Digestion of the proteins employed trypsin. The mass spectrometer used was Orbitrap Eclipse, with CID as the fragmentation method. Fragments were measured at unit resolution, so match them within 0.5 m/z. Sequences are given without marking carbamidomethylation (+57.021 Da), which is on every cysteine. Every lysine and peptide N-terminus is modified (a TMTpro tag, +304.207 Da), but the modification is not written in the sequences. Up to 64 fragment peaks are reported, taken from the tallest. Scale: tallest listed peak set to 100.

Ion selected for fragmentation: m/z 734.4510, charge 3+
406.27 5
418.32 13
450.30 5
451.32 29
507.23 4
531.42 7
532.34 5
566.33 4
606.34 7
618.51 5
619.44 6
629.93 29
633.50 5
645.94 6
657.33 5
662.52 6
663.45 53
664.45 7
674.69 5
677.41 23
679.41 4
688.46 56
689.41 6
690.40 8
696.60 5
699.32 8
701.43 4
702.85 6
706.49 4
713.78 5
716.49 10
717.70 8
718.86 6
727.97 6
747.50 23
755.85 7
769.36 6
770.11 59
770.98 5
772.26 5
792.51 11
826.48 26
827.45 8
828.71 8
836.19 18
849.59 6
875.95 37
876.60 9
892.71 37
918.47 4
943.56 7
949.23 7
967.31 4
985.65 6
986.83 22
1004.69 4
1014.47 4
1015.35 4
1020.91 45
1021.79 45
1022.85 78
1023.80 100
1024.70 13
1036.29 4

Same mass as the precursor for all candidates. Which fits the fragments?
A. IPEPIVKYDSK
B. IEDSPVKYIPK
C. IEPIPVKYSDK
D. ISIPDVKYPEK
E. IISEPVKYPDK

Option E. Matched fragment ions of the b and y series: 5 for A, 9 for B, 6 for C, 7 for D and 18 for E.

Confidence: 99%
Ions assigned: b8(2+) 770.11; b7(2+) 688.46; y3 663.45; b10(2+) 875.95; y10(2+) 892.71; y1 451.32; y5(2+) 629.93; y4 826.48; b4 747.50; y9(2+) 836.19; b1 418.32; y8(2+) 792.51; y4 isotope 827.45; y3 isotope 664.45; b2 531.42; b6 943.56; y7(2+) 727.97; b3 618.51; y2 566.33